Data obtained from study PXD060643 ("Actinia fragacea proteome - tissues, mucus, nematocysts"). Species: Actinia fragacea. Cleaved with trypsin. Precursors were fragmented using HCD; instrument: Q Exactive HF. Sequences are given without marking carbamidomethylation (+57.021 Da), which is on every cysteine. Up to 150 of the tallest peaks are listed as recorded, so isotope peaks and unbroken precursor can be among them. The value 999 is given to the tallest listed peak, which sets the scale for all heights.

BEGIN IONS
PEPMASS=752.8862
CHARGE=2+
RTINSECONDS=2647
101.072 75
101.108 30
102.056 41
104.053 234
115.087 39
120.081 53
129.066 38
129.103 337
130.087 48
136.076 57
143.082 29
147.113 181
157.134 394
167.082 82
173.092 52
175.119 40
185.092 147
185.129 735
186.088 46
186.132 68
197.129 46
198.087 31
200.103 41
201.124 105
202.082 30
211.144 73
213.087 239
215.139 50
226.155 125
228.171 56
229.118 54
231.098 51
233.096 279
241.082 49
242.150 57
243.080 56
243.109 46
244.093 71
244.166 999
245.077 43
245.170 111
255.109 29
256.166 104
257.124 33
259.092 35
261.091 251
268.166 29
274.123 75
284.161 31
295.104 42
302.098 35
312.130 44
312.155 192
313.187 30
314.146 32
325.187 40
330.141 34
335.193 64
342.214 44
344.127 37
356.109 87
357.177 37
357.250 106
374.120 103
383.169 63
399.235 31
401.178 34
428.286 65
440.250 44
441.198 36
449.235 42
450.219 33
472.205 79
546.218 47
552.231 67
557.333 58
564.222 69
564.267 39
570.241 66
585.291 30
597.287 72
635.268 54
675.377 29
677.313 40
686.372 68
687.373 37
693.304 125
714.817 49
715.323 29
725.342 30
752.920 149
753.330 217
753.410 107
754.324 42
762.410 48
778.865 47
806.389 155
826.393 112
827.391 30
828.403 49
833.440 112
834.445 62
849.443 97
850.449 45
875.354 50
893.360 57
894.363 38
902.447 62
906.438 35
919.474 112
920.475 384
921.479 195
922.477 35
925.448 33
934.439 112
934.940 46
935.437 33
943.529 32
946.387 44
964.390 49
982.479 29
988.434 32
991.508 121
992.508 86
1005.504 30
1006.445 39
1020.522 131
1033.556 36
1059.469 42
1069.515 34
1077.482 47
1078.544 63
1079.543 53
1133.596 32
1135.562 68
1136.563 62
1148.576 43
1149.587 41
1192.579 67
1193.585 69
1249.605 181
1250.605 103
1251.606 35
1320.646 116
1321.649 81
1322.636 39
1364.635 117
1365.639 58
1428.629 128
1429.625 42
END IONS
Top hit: LAAGGGSASFEEAIPK (99%)
Formula: C66H105N17O23
Theoretical neutral mass: 1503.7569 Da
Matched intensity: 49%
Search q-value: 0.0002
From protein: Aspartyl aminopeptidase (LOC116295452, A0A6P8HRV8)
Fragment matches:
147.113	y1
244.166	y2
357.250	y3
428.286	y4
557.333	y5
686.372	y6
833.440	y7
920.475	y8
991.508	y9
1078.544	y10
1135.562	y11
1192.579	y12
1249.605	y13
1320.646	y14
185.129	b2
256.166	b3
313.187	b4
1077.482	b12
129.103	y1-H2O
130.087	y1-NH3
226.155	y2-H2O
1059.469	b12-H2O
157.134	a2
228.171	a3
101.072	internal-AG-CO
115.087	internal-AA-CO
129.066	internal-AG
143.082	internal-AA
186.088	internal-AGG
200.103	internal-AAG
202.082	internal-GGS
211.144	internal-IP
231.098	internal-EE-CO
241.082	internal-EE-H2O
243.109	internal-AGGG
257.124	internal-AAGG
259.092	internal-EE
101.108	imm(K)
102.056	imm(E)
120.081	imm(F)
186.132	b2 M+1
245.170	y2 M+1
687.373	y6 M+1
834.445	y7 M+1
921.479	y8 M+1
922.477	y8 M+2
992.508	y9 M+1
1079.543	y10 M+1
1136.563	y11 M+1
1193.585	y12 M+1
1250.605	y13 M+1
1251.606	y13 M+2
1321.649	y14 M+1